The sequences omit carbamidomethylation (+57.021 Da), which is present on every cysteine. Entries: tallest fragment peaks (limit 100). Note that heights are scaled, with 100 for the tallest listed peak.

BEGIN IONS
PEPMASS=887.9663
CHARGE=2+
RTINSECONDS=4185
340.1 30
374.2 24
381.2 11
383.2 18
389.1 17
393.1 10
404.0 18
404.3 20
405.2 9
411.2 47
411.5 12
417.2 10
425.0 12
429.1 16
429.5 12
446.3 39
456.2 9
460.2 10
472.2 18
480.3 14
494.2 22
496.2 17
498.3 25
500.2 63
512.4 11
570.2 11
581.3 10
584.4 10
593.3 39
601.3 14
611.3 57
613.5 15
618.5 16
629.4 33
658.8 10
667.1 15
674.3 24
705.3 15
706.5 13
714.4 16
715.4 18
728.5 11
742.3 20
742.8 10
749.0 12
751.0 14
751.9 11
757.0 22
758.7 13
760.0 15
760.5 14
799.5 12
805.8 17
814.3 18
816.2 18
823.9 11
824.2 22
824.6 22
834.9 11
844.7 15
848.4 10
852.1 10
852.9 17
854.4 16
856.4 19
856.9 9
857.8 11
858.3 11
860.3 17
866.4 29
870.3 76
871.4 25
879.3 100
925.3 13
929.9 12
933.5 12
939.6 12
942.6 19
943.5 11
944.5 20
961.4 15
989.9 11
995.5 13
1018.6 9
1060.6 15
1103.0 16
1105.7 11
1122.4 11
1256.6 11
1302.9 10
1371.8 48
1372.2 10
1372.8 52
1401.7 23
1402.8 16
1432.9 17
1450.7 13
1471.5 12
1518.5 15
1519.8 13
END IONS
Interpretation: AGKFPTLVQQSEDLGGK
Posterior probability: 0.99
Molecular formula: C78H127N21O26
Calculated monoisotopic mass: 1773.9261 Da
Precursor error: -4.5 ppm
From protein: Ribosomal protein (AB1Y20_002405, A0AB34J902)
Species: Prymnesium parvum
Stretches of unproven order: A1-G2, P5-L7, S11-D13, L14-K17
Peak labels: 374.2 is y4, 705.3 is y7, 417.2 is y8^2, 961.4 is y9, 1060.6 is y10, 1371.8 is y13, 760.0 is y14^2, 824.2 is y15^2, 404.3 is b4, 715.4 is b7, 942.6 is b9, 1401.7 is b13, 601.3 is y6-NH3, 584.4 is b6-H2O, 879.3 is parent-H2O^2, 943.5 is b9 M+1, 1402.8 is b13 M+1

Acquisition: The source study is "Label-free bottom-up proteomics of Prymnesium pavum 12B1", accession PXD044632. Species of origin: Prymnesium parvum. Recorded for this sample: strain: 12B1; material: lyophilized cell pellet; extract: tryptic peptides (urea/SDS lysate). The digest was prepared with trypsin. Instrument = Orbitrap Fusion; fragmentation = CID. Fragment masses are of low resolution, good to about 0.5 m/z.